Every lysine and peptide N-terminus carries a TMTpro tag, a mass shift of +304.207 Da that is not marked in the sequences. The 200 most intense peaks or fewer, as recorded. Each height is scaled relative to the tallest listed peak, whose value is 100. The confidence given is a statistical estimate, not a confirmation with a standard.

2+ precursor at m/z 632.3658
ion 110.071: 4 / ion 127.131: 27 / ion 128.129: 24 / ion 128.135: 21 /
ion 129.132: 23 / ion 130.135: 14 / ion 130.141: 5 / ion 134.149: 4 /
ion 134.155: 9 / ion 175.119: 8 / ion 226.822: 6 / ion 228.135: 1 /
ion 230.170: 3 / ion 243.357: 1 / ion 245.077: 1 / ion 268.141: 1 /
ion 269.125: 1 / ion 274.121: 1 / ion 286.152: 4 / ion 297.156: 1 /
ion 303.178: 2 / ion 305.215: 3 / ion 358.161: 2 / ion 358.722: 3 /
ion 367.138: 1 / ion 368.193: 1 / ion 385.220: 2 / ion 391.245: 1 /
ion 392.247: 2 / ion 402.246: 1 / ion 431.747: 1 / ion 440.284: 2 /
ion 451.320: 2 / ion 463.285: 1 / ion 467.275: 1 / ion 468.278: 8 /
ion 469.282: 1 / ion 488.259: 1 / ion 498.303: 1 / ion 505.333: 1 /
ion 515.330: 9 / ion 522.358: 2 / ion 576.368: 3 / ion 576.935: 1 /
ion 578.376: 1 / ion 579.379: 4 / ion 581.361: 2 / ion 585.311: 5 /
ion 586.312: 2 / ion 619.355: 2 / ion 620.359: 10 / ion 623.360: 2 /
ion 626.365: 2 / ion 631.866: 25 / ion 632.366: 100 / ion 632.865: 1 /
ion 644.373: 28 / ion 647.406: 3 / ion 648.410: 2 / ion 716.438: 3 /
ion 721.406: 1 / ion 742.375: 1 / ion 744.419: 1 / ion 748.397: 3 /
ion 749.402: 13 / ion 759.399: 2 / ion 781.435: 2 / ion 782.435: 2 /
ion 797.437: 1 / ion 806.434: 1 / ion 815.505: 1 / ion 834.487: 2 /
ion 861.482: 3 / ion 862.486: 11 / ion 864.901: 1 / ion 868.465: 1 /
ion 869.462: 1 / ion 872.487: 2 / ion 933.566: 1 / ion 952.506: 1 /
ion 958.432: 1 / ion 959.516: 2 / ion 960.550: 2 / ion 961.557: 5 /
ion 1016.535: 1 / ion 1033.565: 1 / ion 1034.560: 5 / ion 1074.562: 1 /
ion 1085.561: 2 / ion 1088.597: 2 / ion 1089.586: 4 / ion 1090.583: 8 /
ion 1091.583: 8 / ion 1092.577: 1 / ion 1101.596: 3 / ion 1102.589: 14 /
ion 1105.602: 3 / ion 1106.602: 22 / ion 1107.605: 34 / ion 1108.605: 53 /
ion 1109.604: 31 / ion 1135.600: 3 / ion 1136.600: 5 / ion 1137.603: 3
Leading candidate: SLDELVQR, confident, 99%
Modified residues: only the fixed ones; Formula: C48[13C]7H95N13[15N]2O18; Intensity explained: 51%; Backbone bonds with an ion: 7 of 7; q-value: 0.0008
Identified fragments:
127.131: tag reporter
128.129: tag reporter
128.135: tag reporter
129.132: tag reporter
130.135: tag reporter
130.141: tag reporter
134.149: tag reporter
134.155: tag reporter
175.119: y1
286.152: y2-NH3
303.178: y2
305.215: whole tag
358.161: internal LDE
385.220: y3-NH3
392.247: b1
402.246: y3
498.303: y4-NH3
505.333: b2
515.330: y4
620.359: b3
623.360: p-H2O^2
626.365: y5-H2O
632.366: p^2
632.865: p^2 iso1
644.373: y5
721.406: a4
742.375: y6-NH3
749.402: b4
759.399: y6
834.487: a5
862.486: b5
872.487: y7
961.557: b6
Likely co-fragmented peptide: TGIAFDDSPVPAQNR (3+, m/z 631.33): b2 463.285, y4 488.259, b3 576.368, y5 585.311, b4 647.406, y7 781.435, y8 868.465

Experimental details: Protein cleavage by trypsin. MS/MS acquired on Orbitrap Fusion Lumos.